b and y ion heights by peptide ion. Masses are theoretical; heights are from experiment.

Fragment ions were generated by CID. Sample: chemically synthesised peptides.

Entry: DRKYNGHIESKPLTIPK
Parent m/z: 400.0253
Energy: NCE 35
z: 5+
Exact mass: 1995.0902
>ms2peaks
134.08	1 [b3+++]
147.11	198 [y1]
179.13	10 [y3++]
188.44	19 [b4+++]
200.62	60 [b3++]
226.45	225 [b5+++]
244.17	486 [y2]
245.46	96 [b6+++]
266.18	58 [y7+++]
272.14	332 [b2]
282.15	245 [b4++]
286.19	87 [y5++]
291.14	143 [b7+++]
295.19	37 [y8+++]
334.72	241 [y6++]
338.21	94 [y9+++]
339.17	169 [b5++]
357.25	431 [y3]
367.68	195 [b6++]
371.85	716 [b9+++]
375.90	465 [y10+++]
400.23	5 [b3]
436.21	999 [b7++]
440.59	279 [y12+++]
442.28	270 [y8++]
443.56	160 [b11+++]
458.30	461 [y4]
475.91	89 [b12+++]
478.61	639 [y13+++]
492.75	287 [b8++]
506.81	448 [y9++]
513.61	257 [b13+++]
547.29	321 [b14+++]
557.28	144 [b9++]
563.29	63 [b4]
563.35	63 [y10++]
571.38	136 [y5]
575.66	311 [y15+++]
584.98	299 [b15+++]
600.79	151 [b10++]
617.34	76 [b16+++]
660.39	31 [y12++]
664.84	110 [b11++]
668.43	197 [y6]
677.34	21 [b5]
713.37	32 [b12++]
717.41	25 [y13++]
734.36	46 [b6]
769.91	29 [b13++]
796.53	15 [y7]
820.43	8 [b14++]
871.42	1 [b7]
883.56	19 [y8]
925.50	12 [b16++]
1113.54	1 [b9]

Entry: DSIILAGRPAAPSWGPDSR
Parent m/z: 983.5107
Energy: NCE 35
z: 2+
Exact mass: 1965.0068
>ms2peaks
316.15	22 [b3]
377.18	5 [y3]
429.23	32 [b4]
462.27	8 [b9++]
474.23	15 [y4]
522.25	3 [y10++]
531.25	33 [y5]
533.31	4 [b11++]
542.32	15 [b5]
613.36	6 [b6]
625.35	1 [b13++]
648.83	6 [y12++]
670.38	7 [b7]
677.34	23 [y13++]
712.86	22 [y14++]
717.33	33 [y6]
718.39	15 [b14++]
769.40	25 [y15++]
795.43	5 [b16++]
804.36	10 [y7]
825.94	27 [y16++]
826.48	159 [b8]
882.48	18 [y17++]
896.45	8 [b18++]
901.42	147 [y8]
923.53	15 [b9]
926.00	999 [y18++]
972.45	29 [y9]
994.57	21 [b10]
1043.49	6 [y10]
1065.61	120 [b11]
1140.54	361 [y11]
1162.66	6 [b12]
1249.69	32 [b13]
1296.64	8 [y12]
1353.67	10 [y13]
1424.70	6 [y14]
1435.77	50 [b14]
1492.79	32 [b15]
1537.79	4 [y15]
1589.84	110 [b16]
1650.87	1 [y16]
1704.87	693 [b17]
1763.96	3 [y17]
1791.90	15 [b18]

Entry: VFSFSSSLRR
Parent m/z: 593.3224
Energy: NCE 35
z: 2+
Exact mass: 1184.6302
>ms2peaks
175.12	212 [y1]
247.14	314 [b2]
309.69	50 [y5++]
331.22	34 [y2]
334.18	221 [b3]
353.20	54 [y6++]
426.74	312 [y7++]
444.30	118 [y3]
470.25	501 [y8++]
481.24	12 [b4]
506.27	56 [b9++]
531.34	175 [y4]
543.79	719 [y9++]
568.28	33 [b5]
618.37	117 [y5]
655.31	29 [b6]
705.40	239 [y6]
742.34	25 [b7]
852.47	85 [y7]
855.42	12 [b8]
939.50	249 [y8]
1011.53	999 [b9]
1086.57	16 [y9]

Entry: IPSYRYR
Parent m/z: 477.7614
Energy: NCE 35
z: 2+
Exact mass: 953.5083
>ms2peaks
175.12	44 [y1]
211.14	19 [b2]
298.18	5 [b3]
309.17	1 [b5++]
329.18	23 [y4++]
338.18	39 [y2]
372.69	79 [y5++]
421.22	999 [y6++]
461.24	11 [b4]
494.28	9 [y3]
617.34	32 [b5]
657.35	23 [y4]
744.38	71 [y5]
780.40	43 [b6]
841.43	54 [y6]

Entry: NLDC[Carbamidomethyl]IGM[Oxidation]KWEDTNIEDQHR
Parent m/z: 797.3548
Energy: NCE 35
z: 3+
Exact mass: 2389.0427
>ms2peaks
228.13	22 [b2]
278.14	7 [y4++]
312.18	37 [y2]
343.16	67 [b3]
399.20	60 [y6++]
440.24	284 [y3]
456.22	107 [y7++]
474.72	70 [b8++]
503.19	136 [b4]
506.74	232 [y8++]
555.26	315 [y4]
564.26	118 [y9++]
567.76	24 [b9++]
616.28	230 [b5]
628.78	100 [y10++]
632.28	119 [b10++]
673.30	83 [b6]
684.31	763 [y5]
689.79	100 [b11++]
721.82	566 [y11++]
740.32	241 [b12++]
785.87	741 [y12++]
820.33	98 [b7]
853.88	375 [b14++]
859.38	87 [y13++]
887.89	643 [y14++]
911.43	267 [y7]
918.40	183 [b15++]
944.44	170 [y15++]
948.43	68 [b8]
975.91	96 [b16++]
1012.48	170 [y8]
1039.94	58 [b17++]
1081.97	999 [y17++]
1127.51	190 [y9]
1134.51	96 [b9]
1256.55	117 [y10]
1263.55	97 [b10]
1378.58	135 [b11]
1442.63	41 [y11]
1479.62	35 [b12]
1593.67	11 [b13]
1835.79	6 [b15]

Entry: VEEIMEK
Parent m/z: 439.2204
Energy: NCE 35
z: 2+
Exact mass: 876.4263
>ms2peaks
147.11	32 [y1]
229.12	335 [b2]
276.16	42 [y2]
325.16	13 [y5++]
358.16	92 [b3]
389.69	33 [y6++]
407.20	191 [y3]
471.24	41 [b4]
520.28	127 [y4]
602.29	50 [b5]
649.32	999 [y5]
731.33	49 [b6]
778.37	189 [y6]

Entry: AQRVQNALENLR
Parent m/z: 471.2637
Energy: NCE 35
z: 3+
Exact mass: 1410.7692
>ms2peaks
175.12	21 [y1]
200.10	28 [b2]
201.63	7 [y3++]
228.14	31 [b4++]
266.15	13 [y4++]
288.20	22 [y2]
292.17	52 [b5++]
322.69	136 [y5++]
349.19	119 [b6++]
356.20	36 [b3]
358.21	29 [y6++]
384.71	712 [b7++]
402.25	189 [y3]
415.23	55 [y7++]
441.25	300 [b8++]
455.27	40 [b4]
479.26	10 [y8++]
505.77	49 [b9++]
528.79	16 [y9++]
531.29	999 [y4]
562.79	20 [b10++]
583.33	100 [b5]
606.84	171 [y10++]
619.34	20 [b11++]
644.37	788 [y5]
670.87	22 [y11++]
697.37	43 [b6]
715.41	81 [y6]
768.41	118 [b7]
829.45	73 [y7]
881.50	16 [b8]
957.51	1 [y8]
1010.54	1 [b9]